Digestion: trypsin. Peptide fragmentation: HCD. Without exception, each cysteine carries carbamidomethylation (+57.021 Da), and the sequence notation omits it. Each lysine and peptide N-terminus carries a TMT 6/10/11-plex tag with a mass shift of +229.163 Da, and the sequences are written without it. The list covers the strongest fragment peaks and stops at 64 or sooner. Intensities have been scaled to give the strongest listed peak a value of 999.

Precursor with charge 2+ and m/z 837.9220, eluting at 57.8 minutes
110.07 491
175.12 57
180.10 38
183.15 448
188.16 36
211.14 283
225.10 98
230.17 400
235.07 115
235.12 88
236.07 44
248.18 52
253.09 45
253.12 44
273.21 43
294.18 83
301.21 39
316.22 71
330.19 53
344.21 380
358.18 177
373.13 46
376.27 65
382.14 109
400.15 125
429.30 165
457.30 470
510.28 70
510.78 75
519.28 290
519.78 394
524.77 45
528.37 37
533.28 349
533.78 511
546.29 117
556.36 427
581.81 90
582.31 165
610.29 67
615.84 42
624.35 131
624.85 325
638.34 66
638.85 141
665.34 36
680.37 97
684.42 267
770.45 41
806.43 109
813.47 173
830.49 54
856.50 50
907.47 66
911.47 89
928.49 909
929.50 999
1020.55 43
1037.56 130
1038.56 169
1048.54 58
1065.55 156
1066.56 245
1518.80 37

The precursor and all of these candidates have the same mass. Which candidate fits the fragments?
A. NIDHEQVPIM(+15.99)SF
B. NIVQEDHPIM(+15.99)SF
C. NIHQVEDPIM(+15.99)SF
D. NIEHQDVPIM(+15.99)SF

B, which is NIVQEDHPIM(+15.99)SF.

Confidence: confident
Identified fragments: 110.07 imm. H; 183.15 internal PI-CO; 211.14 internal PI; 230.17 tag ion; 235.07 internal M(+15.99)S; 253.12 y2; 316.22 a1; 344.21 b1; 358.18 internal PIM(+15.99); 373.13 internal QED; 382.14 y3-H2O; 400.15 y3; 429.30 a2; 457.30 b2; 528.37 a3; 533.28 b7++; 546.29 y5-CH4SO; 556.36 b3; 581.81 b8++; 610.29 y5; 638.34 b9++; 684.42 b4; 813.47 b5; 911.47 b6-NH3; 928.49 b6; 929.50 b6 iso1; 1037.56 a7; 1038.56 a7 iso1; 1065.55 b7